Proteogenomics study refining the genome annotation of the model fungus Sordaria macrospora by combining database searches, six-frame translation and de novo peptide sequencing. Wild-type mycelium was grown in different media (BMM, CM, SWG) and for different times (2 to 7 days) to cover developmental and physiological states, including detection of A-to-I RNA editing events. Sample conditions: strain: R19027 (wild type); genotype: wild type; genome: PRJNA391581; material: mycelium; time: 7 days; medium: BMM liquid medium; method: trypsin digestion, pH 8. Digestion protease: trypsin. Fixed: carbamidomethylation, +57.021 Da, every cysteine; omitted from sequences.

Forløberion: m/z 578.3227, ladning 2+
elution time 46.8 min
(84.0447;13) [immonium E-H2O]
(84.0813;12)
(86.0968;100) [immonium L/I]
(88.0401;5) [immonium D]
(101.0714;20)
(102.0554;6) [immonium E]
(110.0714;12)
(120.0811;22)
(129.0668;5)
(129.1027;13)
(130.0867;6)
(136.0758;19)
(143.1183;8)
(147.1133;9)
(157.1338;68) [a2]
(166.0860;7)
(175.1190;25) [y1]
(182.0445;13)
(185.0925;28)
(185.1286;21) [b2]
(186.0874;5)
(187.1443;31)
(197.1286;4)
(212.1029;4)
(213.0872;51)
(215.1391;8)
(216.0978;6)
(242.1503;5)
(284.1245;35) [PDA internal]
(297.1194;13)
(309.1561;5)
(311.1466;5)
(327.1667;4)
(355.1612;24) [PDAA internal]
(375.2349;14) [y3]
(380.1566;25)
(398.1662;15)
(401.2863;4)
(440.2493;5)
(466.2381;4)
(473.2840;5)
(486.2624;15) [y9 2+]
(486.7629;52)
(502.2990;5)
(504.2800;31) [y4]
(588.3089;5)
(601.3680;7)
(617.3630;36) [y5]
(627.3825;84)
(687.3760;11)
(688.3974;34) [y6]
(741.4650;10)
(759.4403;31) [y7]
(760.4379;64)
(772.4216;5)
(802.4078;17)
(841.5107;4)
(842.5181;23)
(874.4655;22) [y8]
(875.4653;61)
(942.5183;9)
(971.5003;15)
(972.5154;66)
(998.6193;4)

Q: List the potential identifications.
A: AIPDAAIESIR (prob. 99%)